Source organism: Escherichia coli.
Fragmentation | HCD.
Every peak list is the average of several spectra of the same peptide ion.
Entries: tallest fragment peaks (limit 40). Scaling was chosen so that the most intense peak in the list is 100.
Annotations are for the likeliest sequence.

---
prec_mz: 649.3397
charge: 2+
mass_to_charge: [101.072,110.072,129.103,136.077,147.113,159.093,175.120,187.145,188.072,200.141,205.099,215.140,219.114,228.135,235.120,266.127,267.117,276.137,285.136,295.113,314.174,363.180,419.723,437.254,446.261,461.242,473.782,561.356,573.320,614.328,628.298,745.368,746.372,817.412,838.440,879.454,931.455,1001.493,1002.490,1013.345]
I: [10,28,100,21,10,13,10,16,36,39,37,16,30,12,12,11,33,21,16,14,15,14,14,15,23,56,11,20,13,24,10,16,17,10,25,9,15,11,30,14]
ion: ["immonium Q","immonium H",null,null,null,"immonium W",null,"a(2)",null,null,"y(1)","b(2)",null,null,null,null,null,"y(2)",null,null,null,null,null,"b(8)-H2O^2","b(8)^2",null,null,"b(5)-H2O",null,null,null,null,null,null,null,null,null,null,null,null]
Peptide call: LTVKHPSQMAW [high]
Modified residues: none
Intensity explained: 24%
Cleavages seen: 4 of 10